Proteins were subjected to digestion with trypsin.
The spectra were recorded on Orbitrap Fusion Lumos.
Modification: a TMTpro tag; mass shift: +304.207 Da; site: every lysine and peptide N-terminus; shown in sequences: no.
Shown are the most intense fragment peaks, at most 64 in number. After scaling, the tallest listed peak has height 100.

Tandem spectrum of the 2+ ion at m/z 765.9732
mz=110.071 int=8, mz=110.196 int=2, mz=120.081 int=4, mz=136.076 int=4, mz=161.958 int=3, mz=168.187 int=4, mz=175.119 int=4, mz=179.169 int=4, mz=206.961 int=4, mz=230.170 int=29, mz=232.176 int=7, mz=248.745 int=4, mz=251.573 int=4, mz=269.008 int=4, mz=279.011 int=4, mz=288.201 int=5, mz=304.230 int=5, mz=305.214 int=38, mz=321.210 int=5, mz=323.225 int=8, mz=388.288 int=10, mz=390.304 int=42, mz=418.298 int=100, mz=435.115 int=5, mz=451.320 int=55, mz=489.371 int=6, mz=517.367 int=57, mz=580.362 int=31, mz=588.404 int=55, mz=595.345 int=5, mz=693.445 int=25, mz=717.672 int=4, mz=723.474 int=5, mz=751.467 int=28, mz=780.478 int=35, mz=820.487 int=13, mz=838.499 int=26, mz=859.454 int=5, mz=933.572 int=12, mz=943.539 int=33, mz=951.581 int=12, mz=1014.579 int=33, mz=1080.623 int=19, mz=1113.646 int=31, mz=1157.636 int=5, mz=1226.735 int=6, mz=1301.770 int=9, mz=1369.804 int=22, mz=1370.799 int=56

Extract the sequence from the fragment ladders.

With a charge of 2+, the precursor at m/z 765.9732 amounts to 1529.932 Da as a neutral molecule.

We read the y series from the C-terminus, starting from water plus a proton (19.018):
y1 451.320: +432.302 = K(+304.21)
y2 580.362: +129.042 = E
y3 693.445: +113.083 = L/I
y4 780.478: +87.033 = S
y5 943.539: +163.061 = Y
y6 1014.579: +71.040 = A
y7 1113.646: +99.067 = V
Final y -> MH+: 417.29 = L/I with the terminal +304.21

Here is the b series, read from the N-terminus and starting from a proton (1.007):
b1 418.298: +417.291 = L/I with the terminal +304.21
b2 517.367: +99.069 = V
b3 588.404: +71.037 = A
b4 751.467: +163.063 = Y
b5 838.499: +87.032 = S
b6 951.581: +113.082 = L/I
b7 1080.623: +129.042 = E
What is left from the last b ion to MH+ less water: 432.31 = K(+304.21)

Calculated mass 1529.931 Da; matched peptide IVAYSIEK. Note that the steps do not separate L from I.

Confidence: high, 99%
Matched peaks:
451.320 → y1+
580.362 → y2+
693.445 → y3+
780.478 → y4+
943.539 → y5+
1014.579 → y6+
1113.646 → y7+
418.298 → b1+
517.367 → b2+
588.404 → b3+
751.467 → b4+
838.499 → b5+
951.581 → b6+
1080.623 → b7+
820.487 → b5-H2O+
933.572 → b6-H2O+
390.304 → a1+
489.371 → a2+
723.474 → a4+
136.076 → Y immonium
305.214 → cleaved tag